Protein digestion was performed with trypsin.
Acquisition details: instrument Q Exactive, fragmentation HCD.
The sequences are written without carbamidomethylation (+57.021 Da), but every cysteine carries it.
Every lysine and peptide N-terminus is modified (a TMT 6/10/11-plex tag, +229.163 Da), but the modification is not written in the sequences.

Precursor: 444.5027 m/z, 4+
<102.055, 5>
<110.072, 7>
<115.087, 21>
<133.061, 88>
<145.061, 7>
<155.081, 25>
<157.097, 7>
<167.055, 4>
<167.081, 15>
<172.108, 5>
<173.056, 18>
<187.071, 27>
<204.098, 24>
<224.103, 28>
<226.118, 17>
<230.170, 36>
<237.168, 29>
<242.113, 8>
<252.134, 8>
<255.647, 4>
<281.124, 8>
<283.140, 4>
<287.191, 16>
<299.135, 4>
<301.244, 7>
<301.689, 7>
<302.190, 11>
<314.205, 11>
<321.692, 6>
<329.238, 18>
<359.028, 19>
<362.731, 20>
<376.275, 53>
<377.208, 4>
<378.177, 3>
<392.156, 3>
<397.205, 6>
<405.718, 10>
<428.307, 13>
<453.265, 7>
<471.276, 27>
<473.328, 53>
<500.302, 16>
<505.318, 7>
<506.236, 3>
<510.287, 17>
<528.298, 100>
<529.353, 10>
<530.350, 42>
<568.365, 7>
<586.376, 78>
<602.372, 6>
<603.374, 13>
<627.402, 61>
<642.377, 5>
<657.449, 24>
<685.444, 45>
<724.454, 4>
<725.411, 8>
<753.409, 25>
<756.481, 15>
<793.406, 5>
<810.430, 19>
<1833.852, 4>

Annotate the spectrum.
376.275 -> y1 | 473.328 -> y2 | 237.168 -> y2++ | 530.350 -> y3 | 627.402 -> y4 | 314.205 -> y4++ | 724.454 -> y5 | 362.731 -> y5++ | 287.191 -> b1 | 471.276 -> b3 | 528.298 -> b4 | 753.409 -> b6 | 810.430 -> b7 | 453.265 -> b3-H2O | 510.287 -> b4-H2O | 793.406 -> b7-NH3 | 500.302 -> a4 | 725.411 -> a6 | 145.061 -> internal SG | 155.081 -> internal GP | 224.103 -> internal PSG-H2O | 226.118 -> internal PQ | 242.113 -> internal PSG | 252.134 -> internal GPP | 283.140 -> internal GPQ | 299.135 -> internal GPSG | 230.170 -> cleaved tag

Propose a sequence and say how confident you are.
* GPSGPQGPSGPPGPK [99%]

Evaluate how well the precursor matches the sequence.
Referenced to the computed m/z of 444.5018, the error is +2.1 ppm.

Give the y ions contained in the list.
y1, y2, y3, y4 and y5.

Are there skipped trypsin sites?
It has none.